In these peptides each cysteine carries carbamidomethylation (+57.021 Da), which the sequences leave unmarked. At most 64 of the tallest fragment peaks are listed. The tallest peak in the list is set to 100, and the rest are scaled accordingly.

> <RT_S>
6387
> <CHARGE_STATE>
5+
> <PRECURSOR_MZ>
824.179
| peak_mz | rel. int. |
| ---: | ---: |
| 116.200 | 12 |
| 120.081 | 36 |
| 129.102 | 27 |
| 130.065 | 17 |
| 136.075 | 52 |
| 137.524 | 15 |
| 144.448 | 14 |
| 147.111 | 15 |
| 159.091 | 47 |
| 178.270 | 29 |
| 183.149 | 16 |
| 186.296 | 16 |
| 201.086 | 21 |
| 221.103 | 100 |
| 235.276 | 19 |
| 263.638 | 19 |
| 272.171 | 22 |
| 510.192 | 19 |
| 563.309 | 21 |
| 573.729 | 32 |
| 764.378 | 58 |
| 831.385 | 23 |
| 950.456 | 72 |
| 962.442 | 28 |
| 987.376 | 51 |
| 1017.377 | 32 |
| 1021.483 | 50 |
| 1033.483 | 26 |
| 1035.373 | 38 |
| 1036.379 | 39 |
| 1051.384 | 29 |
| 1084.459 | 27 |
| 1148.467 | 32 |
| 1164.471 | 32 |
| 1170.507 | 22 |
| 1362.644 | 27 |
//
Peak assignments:
147.11  y1
563.31  y5
764.38  y7
950.46  y8
1021.48  y9
1035.37  b9
1148.47  b10
129.10  y1-H2O
1017.38  b9-H2O
120.08  immonium F
136.08  immonium Y
159.09  immonium W
1036.38  b9 iso1
Match: HMNADTDYSIAEAAFNK(ac)GETAM(ox)TINGPWAWSNIDTSK as its M+1 isotope
Reliability: 40%
Runners-up: HMNADTDYSIAEAAFNK(ac)GETAM(ox)TIN(deam)GPWAWSNIDTSK - 10%; HMNADTDYSIAEAAFNK(ac)GETAMTINGPW(ox)AWSNIDTSK as its M+1 isotope - 5%; something unlisted - 45%
Precursor neutral mass: 4115.859 Da (M+1 peak)

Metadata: The sample derives from Homo sapiens. Recorded for this sample: material: recombinant DNMT3A1 (1-427) in complex with H3Kc36me2 nucleosomes; treatment: EDC/sulfo-NHS cross-linking; extract: gel bands above DNMT3A1 1-427, tryptic digest. The protein sample was treated with trypsin for digestion. Measurements were performed with Orbitrap Fusion Lumos as the instrument.